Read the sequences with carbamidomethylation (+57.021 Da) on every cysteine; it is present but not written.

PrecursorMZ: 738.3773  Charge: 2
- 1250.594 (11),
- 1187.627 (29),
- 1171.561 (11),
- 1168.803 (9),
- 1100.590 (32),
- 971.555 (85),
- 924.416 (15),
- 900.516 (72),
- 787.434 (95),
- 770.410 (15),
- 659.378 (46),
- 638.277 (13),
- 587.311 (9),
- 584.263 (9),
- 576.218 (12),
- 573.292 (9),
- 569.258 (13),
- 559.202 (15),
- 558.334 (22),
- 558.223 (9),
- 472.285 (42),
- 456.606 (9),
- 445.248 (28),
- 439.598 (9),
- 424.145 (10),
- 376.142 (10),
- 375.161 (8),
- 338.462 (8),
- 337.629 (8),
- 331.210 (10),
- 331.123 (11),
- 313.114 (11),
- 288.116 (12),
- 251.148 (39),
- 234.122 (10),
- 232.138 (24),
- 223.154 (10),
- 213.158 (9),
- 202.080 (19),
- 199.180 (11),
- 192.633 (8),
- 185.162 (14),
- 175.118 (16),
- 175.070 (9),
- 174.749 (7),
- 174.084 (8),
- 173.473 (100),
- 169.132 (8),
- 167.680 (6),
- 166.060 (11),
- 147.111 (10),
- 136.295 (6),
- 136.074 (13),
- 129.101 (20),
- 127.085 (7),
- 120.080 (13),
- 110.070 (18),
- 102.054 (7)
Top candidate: SSNSEAIQTINVGR (near certain, 99%)
Formula: C59H102N20O24
Theoretical neutral mass: 1474.7376 Da
Matched intensity: 52%
Cleavages seen: 12 of 13
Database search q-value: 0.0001
Order not fixed by the main ion series: none
Interpreted peaks:
* 102.054 = E immonium
* 174.084 = internal SN-CO
* 175.070 = b2
* 175.118 = y1
* 202.080 = internal SN
* 232.138 = y2
* 288.116 = internal SEA
* 313.114 = internal NSE-H2O
* 331.123 = internal NSE
* 331.210 = y3
* 376.142 = b4
* 445.248 = y4
* 558.334 = y5
* 576.218 = b6
* 659.378 = y6
* 770.410 = y7-NH3
* 787.434 = y7
* 900.516 = y8
* 971.555 = y9
* 1100.590 = y10
* 1187.627 = y11

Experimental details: Sample origin: Labeo rohita. Experimental condition: material: intestine tissue; treatment: vehicle (PBS injection); time: 48 hours post infection. Cleavage enzyme: trypsin. Spectra from Orbitrap Fusion, fragmentation method HCD.